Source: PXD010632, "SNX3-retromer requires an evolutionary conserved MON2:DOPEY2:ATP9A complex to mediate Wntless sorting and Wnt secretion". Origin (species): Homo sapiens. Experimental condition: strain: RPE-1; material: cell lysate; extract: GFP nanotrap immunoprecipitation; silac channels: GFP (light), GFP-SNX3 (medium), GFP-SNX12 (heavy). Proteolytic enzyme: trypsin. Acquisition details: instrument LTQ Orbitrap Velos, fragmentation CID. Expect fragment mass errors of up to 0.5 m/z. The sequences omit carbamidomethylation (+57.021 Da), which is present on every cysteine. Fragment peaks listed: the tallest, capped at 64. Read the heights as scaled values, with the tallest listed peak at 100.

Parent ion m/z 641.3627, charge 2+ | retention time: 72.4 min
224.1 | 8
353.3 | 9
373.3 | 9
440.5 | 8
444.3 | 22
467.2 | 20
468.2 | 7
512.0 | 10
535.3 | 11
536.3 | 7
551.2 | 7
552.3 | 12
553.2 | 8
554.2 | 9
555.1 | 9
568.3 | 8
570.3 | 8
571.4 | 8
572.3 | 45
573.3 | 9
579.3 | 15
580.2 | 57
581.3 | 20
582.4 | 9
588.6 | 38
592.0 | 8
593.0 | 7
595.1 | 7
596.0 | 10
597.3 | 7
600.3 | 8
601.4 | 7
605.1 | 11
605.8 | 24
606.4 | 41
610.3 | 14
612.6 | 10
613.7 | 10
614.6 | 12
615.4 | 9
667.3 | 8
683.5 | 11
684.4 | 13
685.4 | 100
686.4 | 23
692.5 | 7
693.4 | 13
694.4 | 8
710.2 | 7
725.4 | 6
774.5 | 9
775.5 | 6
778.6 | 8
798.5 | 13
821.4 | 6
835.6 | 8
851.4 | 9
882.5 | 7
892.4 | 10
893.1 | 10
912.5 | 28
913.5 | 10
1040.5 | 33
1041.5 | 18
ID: QLQNIIQATSR[Label:13C(6)15N(4)]
Assignment confidence: 0.99
PTMs: a heavy SILAC label on R11 | Chemical formula: C47[13C]6H94N14[15N]4O18 | Bond coverage: 7 of 10 | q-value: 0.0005 | Organism: Homo sapiens
Peak annotations: 224.1 is b2-H2O, 373.3 is y3, 444.3 is y4, 467.2 is b4-NH3, 468.2 is b4-NH3 iso1, 554.2 is y5-H2O, 568.3 is y10-H2O++, 572.3 is y5, 573.3 is y5 iso1, 579.3 is b5-H2O, 580.2 is b5-NH3, 581.3 is b5-NH3 iso1, 597.3 is b5, 667.3 is y6-H2O, 685.4 is y6, 686.4 is y6 iso1, 692.5 is b6-H2O, 693.4 is b6-NH3, 798.5 is y7, 821.4 is b7-NH3, 892.4 is b8-NH3, 912.5 is y8, 913.5 is y8 iso1, 1040.5 is y9, 1041.5 is y9 iso1